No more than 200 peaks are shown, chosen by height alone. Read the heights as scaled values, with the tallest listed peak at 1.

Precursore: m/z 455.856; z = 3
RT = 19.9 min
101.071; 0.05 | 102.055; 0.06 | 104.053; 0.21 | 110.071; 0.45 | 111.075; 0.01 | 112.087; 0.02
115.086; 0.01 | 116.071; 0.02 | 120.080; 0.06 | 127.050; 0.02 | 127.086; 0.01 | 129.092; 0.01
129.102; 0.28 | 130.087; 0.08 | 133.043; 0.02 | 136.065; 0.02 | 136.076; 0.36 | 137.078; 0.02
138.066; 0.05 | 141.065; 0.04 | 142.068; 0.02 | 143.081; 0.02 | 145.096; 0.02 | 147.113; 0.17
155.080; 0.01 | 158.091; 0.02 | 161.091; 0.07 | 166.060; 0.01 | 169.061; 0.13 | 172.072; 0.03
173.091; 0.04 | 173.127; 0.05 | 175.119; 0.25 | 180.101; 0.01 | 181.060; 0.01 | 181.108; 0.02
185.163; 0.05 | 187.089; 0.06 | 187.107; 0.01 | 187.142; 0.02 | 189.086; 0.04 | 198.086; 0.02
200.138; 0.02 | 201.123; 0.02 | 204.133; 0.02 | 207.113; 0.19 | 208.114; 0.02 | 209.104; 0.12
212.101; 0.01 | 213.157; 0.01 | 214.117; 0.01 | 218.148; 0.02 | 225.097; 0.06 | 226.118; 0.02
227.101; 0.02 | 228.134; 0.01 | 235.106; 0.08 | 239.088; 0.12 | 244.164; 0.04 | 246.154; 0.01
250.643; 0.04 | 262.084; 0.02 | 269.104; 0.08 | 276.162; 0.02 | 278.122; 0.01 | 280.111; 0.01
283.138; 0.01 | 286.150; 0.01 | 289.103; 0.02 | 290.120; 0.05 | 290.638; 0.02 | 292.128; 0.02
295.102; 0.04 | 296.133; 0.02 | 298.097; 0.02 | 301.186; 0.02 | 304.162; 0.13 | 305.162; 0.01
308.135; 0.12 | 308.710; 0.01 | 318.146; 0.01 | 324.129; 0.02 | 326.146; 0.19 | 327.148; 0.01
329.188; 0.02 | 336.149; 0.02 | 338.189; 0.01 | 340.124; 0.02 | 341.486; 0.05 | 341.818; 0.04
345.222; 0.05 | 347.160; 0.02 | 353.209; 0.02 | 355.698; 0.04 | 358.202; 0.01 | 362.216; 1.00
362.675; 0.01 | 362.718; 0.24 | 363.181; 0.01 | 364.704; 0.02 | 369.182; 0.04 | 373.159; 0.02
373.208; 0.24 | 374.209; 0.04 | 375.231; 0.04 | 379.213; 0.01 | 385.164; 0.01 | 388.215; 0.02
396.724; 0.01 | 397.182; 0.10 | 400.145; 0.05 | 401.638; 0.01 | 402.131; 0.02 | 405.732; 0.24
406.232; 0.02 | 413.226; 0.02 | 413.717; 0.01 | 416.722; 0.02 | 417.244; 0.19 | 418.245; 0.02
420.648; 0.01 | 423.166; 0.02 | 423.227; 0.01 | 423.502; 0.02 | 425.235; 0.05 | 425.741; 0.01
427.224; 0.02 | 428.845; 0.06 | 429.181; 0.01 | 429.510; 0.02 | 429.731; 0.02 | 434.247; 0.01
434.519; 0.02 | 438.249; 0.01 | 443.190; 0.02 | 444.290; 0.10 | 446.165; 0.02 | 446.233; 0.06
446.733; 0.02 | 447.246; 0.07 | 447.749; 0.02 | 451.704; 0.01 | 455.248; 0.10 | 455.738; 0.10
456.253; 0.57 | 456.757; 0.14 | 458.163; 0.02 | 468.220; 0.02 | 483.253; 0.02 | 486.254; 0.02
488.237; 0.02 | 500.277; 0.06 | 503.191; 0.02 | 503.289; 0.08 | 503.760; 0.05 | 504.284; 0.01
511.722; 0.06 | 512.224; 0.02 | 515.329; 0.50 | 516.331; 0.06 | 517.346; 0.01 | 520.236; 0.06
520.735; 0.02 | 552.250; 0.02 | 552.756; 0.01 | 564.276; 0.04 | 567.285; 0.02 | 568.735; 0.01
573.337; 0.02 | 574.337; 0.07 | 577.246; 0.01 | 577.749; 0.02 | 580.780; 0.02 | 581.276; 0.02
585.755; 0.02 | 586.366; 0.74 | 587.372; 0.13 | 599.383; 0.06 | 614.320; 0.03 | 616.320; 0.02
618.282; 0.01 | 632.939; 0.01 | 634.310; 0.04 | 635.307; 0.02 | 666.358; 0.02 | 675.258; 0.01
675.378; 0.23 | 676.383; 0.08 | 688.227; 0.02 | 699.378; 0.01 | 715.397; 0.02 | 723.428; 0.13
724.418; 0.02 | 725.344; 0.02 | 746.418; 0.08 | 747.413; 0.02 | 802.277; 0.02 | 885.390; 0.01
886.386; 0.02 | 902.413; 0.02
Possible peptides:
  MMHC(+57.02)QNM(+15.99)LER [99%]
Modifications: carbamidomethylation on C4 and oxidation on M7
Bond coverage: 6 of 9
Explained peaks:
mz,ion
175.119,y1
304.162,y2
417.244,y3
564.276,y4
400.145,b3
688.227,b5
802.277,b6
401.638,b6^2
158.091,y1-NH3
286.150,y2-H2O
500.277,y4-CH4SO
614.320,y5-CH4SO
902.413,y7-CH4SO
434.519,precursor-CH4SO^3
101.071,imm Q
102.055,imm E
104.053,imm M
110.071,imm H
112.087,imm R-NH3
133.043,imm C(cam)
111.075,imm H+i
305.162,y2+i
418.245,y3+i

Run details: The digesting enzyme was trypsin.